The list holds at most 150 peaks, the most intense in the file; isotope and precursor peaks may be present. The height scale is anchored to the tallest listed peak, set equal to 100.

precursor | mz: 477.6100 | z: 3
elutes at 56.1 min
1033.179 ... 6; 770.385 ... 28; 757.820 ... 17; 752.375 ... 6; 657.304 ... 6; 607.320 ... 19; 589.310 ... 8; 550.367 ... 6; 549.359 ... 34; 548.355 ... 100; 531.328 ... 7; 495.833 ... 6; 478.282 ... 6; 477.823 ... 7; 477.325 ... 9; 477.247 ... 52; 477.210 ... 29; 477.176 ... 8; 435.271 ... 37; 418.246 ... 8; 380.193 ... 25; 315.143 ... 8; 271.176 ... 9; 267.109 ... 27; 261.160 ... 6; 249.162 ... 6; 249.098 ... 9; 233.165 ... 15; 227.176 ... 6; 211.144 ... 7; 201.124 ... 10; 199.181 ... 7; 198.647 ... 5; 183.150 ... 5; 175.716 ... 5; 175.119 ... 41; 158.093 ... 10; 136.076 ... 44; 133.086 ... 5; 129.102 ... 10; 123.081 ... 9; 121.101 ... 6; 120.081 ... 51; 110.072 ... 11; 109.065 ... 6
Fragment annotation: 110.072: immonium H, 120.081: immonium F, 136.076: immonium Y, 158.093: y1-NH3, 175.119: y1, 199.181: int LI-CO, 227.176: int LI, 233.165: int IF-CO, 249.098: b2-H2O, 261.160: int IF, 267.109: b2, 271.176: y2-NH3, 380.193: b3, 418.246: y3-NH3, 435.271: y3, 531.328: y4-NH3, 548.355: y4, 549.359: y4 M+1, 550.367: y4 M+2, 589.310: b5-H2O, 607.320: b5, 752.375: b6-H2O, 770.385: b6
Match: EHLINYIIFLR
Confidence: 99%
Runners-up: nothing close
Mass error: +0.0 ppm | Backbone bonds with an ion: 7 of 10 | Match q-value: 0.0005 | Neutral mass: 1429.808 Da

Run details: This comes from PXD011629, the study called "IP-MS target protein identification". Experimental condition: material: SDS-PAGE gel band of immunoprecipitate; treatment: immunoprecipitation with monoclonal antibody; extract: antibody pull-down, in-gel digest. Digest: trypsin. The method of fragmentation was HCD.